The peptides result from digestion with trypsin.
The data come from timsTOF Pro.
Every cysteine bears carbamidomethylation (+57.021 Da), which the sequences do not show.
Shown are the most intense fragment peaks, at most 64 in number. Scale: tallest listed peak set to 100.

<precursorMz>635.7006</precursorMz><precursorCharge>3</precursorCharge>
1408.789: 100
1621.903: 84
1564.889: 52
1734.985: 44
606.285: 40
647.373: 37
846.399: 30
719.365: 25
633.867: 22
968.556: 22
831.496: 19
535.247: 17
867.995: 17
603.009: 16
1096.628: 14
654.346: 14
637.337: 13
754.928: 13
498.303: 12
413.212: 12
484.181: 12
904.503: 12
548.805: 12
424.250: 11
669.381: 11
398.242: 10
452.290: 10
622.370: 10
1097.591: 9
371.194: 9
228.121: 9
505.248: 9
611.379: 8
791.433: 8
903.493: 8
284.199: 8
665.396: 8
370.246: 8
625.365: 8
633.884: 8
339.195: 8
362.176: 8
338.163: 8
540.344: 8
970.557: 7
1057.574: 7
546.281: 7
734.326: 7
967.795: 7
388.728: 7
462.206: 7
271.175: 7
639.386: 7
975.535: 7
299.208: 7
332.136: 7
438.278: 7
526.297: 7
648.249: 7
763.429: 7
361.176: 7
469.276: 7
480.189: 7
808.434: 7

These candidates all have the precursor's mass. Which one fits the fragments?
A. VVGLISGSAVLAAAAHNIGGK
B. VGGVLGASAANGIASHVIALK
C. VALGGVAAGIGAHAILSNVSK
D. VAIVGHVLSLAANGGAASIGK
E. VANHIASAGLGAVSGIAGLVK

VALGGVAAGIGAHAILSNVSK, choice C. How many b and y ions match? 0 for A, 0 for B, 15 for C, 4 for D and 2 for E.

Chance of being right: 99%
Labelled peaks: b3 at 284.199; a5 at 370.246; b5 at 398.242; y11++ at 548.805; y13++ at 633.867; b8 at 639.386; y6 at 647.373; y14++ at 669.381; y8 at 831.496; y19++ at 867.995; y9 at 968.556; y11 at 1096.628; y15 at 1408.789; y17 at 1564.889; y18 at 1621.903; y19 at 1734.985
Likely also present: VVDSSGMGIPGAIIASSDAR [z=3] - y5 at 535.247; y6 at 606.285; y7 at 719.365; y9 at 903.493; y11 at 1057.574